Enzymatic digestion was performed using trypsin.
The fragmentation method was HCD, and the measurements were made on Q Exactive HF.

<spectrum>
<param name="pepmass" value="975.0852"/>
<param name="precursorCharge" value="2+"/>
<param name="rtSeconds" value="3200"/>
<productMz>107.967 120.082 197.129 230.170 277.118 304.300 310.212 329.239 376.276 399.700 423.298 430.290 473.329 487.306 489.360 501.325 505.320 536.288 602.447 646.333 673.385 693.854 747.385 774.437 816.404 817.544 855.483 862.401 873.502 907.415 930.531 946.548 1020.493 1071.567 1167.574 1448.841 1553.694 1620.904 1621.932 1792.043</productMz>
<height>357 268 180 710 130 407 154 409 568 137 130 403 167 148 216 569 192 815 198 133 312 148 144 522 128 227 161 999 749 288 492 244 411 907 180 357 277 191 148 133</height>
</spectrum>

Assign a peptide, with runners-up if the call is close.
(tmt)-VTAPLEC(cam)SFLLLK(tmt)
Estimated probability: 0.99

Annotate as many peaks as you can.
immonium F 120.082, cleaved tag 230.170, b_1+ 329.239, y_1+ 376.276, b_2+ 430.290, a_3+ 473.329, y_2+ 489.360, b_3+ 501.325, y_3+ 602.447, y_10+ 1448.841, y_12+ 1620.904